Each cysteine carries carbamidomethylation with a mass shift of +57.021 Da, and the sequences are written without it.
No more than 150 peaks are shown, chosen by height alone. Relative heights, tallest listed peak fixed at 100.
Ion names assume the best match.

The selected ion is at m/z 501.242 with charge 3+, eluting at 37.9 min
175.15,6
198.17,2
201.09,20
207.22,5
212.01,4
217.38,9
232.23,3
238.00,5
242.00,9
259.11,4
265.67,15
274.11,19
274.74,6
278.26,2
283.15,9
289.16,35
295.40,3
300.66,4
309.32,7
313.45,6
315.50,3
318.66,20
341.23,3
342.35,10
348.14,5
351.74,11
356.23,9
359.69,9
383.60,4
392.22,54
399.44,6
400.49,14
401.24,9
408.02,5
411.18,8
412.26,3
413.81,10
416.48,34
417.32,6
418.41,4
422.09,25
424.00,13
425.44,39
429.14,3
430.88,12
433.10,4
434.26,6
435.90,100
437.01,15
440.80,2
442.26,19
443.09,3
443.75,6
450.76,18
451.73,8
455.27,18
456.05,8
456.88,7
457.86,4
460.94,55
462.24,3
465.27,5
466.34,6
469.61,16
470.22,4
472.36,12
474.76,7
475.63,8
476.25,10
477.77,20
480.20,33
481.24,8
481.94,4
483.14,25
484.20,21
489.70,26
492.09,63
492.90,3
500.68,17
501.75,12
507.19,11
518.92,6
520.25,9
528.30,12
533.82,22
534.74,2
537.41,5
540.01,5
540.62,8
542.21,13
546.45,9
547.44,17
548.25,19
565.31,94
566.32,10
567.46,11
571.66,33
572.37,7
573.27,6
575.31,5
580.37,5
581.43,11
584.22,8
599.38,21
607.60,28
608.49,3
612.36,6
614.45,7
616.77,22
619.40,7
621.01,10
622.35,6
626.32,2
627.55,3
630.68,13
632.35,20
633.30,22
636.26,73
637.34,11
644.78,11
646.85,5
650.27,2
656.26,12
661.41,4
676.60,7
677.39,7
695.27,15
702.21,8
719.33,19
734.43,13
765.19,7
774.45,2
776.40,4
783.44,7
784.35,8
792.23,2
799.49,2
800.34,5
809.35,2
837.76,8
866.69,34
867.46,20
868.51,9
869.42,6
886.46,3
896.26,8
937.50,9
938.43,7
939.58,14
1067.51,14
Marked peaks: {"175.15": "y1", "289.16": "y2", "565.31": "y4", "636.26": "y5", "783.44": "y6", "392.22": "y6²⁺", "435.90": "y7²⁺", "630.68": "y10²⁺", "632.35": "b5", "719.33": "b6", "866.69": "b7", "937.50": "b8", "533.82": "b9²⁺", "607.60": "b10²⁺", "548.25": "y4-NH3 or y9-H2O²⁺", "566.32": "y4 iso1", "637.34": "y5 iso1", "938.43": "b8 iso1"}
Suggested sequence: IKFNESFAEM[+15.9949]NR
Posterior probability: 0.99
Mods: oxidation on M10
Formula: C65H100N18O21S
Monoisotopic mass: 1500.7031 Da
Matched intensity: 29%
Bonds covered: 8 of 11
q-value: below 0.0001

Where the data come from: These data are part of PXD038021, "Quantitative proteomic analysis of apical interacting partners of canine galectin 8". The sample material stems from Canis lupus familiaris. Experimental condition: treatment: GST-galectin 8 pull-down; extract: apical biotinylation and two-step affinity purification. Proteins were proteolysed with trypsin. Spectra were acquired by CID fragmentation; the instrument was LTQ Orbitrap Elite. MS2 resolution: low (0.5 m/z tolerance).